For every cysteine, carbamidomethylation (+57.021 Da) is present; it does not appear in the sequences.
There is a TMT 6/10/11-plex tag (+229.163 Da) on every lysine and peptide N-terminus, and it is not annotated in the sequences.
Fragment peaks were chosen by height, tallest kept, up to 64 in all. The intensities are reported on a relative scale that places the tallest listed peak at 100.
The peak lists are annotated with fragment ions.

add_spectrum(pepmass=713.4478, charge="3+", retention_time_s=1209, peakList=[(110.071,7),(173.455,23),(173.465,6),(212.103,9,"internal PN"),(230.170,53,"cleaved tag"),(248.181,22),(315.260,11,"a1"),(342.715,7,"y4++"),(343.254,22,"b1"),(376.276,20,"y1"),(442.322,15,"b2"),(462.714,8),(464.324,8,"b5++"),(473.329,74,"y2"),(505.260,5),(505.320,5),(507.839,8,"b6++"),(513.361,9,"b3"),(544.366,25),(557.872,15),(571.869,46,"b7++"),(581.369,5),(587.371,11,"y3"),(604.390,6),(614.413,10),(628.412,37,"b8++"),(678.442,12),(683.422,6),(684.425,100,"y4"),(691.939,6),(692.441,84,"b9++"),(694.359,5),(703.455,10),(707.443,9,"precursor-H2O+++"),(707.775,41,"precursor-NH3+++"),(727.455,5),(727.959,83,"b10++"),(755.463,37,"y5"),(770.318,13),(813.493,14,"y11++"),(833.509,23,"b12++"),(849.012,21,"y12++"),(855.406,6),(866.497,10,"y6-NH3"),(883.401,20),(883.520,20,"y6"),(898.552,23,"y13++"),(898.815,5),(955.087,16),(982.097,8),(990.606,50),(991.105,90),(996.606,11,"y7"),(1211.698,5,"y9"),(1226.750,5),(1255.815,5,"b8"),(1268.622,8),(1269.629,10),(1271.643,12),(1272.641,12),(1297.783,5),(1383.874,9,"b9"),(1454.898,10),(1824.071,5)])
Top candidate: LVAGKSQIQAPNPK 99%
Mods: only the fixed ones | Molecular formula: C88[13C]12H171N22[15N]3O25 | Monoisotopic mass: 2137.3192 Da | Precursor error: +1.1 ppm | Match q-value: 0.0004 | Organism: Homo sapiens | Precursor neutral mass: 2137.322 Da

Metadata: The origin of the sample is Homo sapiens. Proteolytic enzyme: trypsin. These are HCD spectra acquired on Orbitrap Fusion.